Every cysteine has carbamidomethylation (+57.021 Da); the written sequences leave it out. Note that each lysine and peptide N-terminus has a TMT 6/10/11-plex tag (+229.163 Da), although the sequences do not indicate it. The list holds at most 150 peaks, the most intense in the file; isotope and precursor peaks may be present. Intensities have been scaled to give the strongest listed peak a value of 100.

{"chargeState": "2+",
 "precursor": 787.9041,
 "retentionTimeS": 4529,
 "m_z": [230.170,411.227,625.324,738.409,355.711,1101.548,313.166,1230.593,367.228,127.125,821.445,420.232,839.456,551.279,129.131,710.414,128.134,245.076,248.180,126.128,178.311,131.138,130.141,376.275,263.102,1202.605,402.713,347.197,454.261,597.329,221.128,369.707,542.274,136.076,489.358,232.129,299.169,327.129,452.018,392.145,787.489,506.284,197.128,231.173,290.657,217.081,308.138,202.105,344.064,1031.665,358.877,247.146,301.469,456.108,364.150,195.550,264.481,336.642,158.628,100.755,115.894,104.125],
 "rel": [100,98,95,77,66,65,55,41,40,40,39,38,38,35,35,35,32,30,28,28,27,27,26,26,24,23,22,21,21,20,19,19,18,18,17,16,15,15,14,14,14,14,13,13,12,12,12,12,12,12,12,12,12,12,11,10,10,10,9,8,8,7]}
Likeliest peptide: HSGNITFDEIVN
Reliability: 0.99
Close rivals: none
Formula: C66[13C]4H108N17[15N]O23 | Calculated monoisotopic mass: 1573.7939 Da | Precursor error: -0.2 ppm | Protein: Large ribosomal subunit protein uL11 (Rpl12, P35979) | Protein's organism: Mus musculus | Peptide ends: one end was not made by the enzyme | Order taken from the database: G3-N4, F7-D8, V11-N12
Explained peaks: 230.17 = tag ion | 411.23 = b6-H2O++ | 625.32 = b4+ | 738.41 = b5+ | 1101.55 = b8+ | 1230.59 = b9+ | 367.23 = b1+ | 127.13 = reporter | 821.45 = b6-H2O+ | 420.23 = b6++ | 839.46 = b6+ | 551.28 = b8++ | 129.13 = reporter | 710.41 = a5+ | 128.13 = reporter | 245.08 = internal DE | 126.13 = reporter | 131.14 = reporter | 130.14 = reporter | 263.10 = internal FD | 1202.61 = a9+ | 454.26 = b2+ | 597.33 = a4+ | 542.27 = b8-H2O++ | 232.13 = y2+ | 392.15 = internal FDE | 231.17 = tag ion isotope | 217.08 = internal DE-CO | 364.15 = internal TFD

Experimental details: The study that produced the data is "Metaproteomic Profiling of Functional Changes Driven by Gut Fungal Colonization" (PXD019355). Sample: Mus musculus. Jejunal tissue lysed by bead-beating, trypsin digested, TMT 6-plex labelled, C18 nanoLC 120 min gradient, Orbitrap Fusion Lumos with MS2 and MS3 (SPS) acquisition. Conditions of this sample: material: jejunal tissue. Proteolysis was carried out with trypsin. Fragment spectra were generated by HCD and measured on Orbitrap Fusion Lumos.